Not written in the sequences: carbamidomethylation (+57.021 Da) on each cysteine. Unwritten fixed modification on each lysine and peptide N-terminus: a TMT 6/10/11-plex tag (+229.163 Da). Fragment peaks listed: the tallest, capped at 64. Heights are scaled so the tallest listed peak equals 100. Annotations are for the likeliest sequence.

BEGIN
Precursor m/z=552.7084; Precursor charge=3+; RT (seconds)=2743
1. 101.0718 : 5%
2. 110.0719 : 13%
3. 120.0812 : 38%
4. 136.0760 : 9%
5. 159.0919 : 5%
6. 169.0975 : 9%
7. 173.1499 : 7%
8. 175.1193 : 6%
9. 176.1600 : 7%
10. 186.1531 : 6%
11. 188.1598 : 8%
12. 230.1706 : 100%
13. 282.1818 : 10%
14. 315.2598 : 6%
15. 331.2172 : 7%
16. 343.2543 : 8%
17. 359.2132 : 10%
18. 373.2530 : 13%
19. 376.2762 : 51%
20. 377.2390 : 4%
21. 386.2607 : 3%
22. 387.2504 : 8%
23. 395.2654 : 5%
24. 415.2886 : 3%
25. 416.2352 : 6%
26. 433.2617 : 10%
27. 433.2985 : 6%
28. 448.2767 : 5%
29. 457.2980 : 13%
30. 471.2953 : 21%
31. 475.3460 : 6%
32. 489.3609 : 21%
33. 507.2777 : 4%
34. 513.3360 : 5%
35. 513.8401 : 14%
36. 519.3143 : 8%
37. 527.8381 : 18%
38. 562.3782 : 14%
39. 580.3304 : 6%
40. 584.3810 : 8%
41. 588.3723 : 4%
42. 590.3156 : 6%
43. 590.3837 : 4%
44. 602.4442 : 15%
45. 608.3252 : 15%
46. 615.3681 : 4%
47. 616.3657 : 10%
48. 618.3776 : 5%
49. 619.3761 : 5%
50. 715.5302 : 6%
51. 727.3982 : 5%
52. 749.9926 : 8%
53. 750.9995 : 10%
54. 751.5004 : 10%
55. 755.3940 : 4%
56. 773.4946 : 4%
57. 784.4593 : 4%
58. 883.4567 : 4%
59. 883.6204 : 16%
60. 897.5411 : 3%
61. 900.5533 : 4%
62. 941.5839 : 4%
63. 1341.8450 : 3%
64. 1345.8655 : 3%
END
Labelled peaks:
101.0718 imm(Q)
230.1706 tag ion
315.2598 a1
343.2543 b1
376.2762 y1
471.2953 b7++
489.3609 y2
519.3143 b8-NH3++
527.8381 b8++
584.3810 b9++
602.4442 y3
615.3681 b4
715.5302 y4
941.5839 b7
Matches:
1. LQSGIGRLILK [fairly high, 90%]
Monoisotopic mass: 1655.0864 Da | Backbone bonds with an ion: 6 of 10 | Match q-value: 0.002 | Species: Mus musculus | Measured neutral mass: 1655.103 Da | Residues the ladder does not order: Q2-G4, I5-R7

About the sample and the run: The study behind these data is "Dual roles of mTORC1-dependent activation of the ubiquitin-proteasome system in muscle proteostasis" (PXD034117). Sample organism: Mus musculus. Experimental condition: material: skeletal muscle. Proteins were subjected to digestion with trypsin. Instrument = Q Exactive HF.